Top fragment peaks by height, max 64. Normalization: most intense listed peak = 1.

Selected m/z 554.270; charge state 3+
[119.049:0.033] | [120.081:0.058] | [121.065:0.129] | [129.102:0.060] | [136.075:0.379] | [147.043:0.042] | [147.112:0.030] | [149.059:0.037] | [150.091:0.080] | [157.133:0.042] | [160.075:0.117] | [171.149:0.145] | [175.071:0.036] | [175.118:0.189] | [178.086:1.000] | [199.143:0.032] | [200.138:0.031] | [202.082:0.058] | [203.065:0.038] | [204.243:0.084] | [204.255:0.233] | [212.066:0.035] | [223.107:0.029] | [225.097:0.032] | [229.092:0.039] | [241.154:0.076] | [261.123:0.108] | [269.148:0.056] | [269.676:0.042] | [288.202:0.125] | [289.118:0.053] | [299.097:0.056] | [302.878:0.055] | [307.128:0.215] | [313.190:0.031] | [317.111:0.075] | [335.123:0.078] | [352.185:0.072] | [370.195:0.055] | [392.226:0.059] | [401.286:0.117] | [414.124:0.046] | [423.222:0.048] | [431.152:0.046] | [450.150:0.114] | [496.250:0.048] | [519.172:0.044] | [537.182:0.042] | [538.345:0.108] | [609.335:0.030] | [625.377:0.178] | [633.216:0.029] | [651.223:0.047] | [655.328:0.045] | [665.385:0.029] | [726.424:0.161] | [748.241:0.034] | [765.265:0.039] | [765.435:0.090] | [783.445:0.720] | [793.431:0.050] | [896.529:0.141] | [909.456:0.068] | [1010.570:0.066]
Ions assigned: [(178.086, "a1"), (783.445, "y7"), (136.075, "Imm-Y"), (307.128, "a2"), (175.118, "y1"), (625.377, "y5"), (726.424, "y6"), (896.529, "y8"), (288.202, "y2"), (401.286, "y3"), (450.150, "b3"), (538.345, "y4"), (765.435, "y7-H2O"), (335.123, "b2"), (317.111, "b2-H2O"), (1010.570, "y9"), (392.226, "y7(2+)"), (202.082, "SN internal"), (651.223, "b5"), (431.152, "DSNN internal"), (655.328, "y12-NH3(2+)"), (519.172, "b4-H2O"), (269.676, "y4(2+)"), (537.182, "b4"), (229.092, "NN internal"), (765.265, "b6"), (203.065, "DS internal"), (175.071, "DS-CO internal"), (748.241, "b6-NH3"), (225.097, "SH internal"), (313.190, "y5(2+)"), (633.216, "b5-H2O")]
Candidate: (ac)-YEDSNNLGTSHLLR [0.90]
Elemental formula: C70H109N21O26 | Explained intensity: 68% | Bonds covered: 12 of 13 | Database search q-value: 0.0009 | Observed mass: 1659.788 Da | Residues whose order the peaks leave open: Y1-E2

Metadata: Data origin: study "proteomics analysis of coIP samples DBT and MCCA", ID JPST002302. The sample was prepared from Mus musculus. Proteolysis: trypsin. Data were collected with HCD fragmentation on Q Exactive.